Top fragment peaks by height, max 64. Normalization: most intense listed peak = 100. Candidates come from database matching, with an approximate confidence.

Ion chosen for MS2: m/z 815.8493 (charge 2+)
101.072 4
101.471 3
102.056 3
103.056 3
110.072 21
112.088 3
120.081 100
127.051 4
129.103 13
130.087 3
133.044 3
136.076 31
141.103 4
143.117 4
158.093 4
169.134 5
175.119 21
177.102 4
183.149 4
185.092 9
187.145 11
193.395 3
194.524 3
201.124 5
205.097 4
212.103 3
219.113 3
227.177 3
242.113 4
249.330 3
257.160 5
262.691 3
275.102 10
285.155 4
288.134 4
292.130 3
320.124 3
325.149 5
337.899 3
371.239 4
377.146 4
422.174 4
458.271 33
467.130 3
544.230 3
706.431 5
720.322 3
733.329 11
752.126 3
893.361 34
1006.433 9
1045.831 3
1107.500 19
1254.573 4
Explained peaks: 175.119 is y1+ | 371.239 is y3+ | 458.271 is y4+ | 733.329 is y6+ | 893.361 is y7+ | 1006.433 is y8+ | 1107.500 is y9+ | 1254.573 is y10+ | 320.124 is b3+ | 377.146 is b4+ | 158.093 is y1-NH3+ | 257.160 is y2-NH3+ | 292.130 is a3+ | 177.102 is int. GF-CO | 185.092 is int. SP | 205.097 is int. GF | 112.088 is immonium R-NH3 | 120.081 is immonium F | 133.044 is immonium C(cam)
Call: DGFGFTIC[Carbamidomethyl]C[Carbamidomethyl]DSPVR [confident]
PTMs: carbamidomethylation on C8 and carbamidomethylation on C9; Elemental formula: C69H103N19O23S2; Bond coverage: 9 of 13; Protein: Regulator of G-protein signaling 3 (RGS3, P49796); Residues: 307-320; Observed mass: 1629.684 Da; Order not fixed by the main ion series: D1-F3, C9-D10, P12-V13

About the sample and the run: Sample organism: Homo sapiens. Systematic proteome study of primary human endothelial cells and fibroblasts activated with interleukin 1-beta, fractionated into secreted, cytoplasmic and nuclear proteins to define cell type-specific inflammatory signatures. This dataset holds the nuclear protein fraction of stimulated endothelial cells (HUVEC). Sample conditions: strain: HUVEC (primary human umbilical vein endothelial cells); material: endothelial cells; treatment: interleukin 1-beta; extract: nuclear protein fraction; method: label-free DDA, Q Exactive. Proteins were cut into peptides with trypsin. The technique used to fragment the peptides was HCD.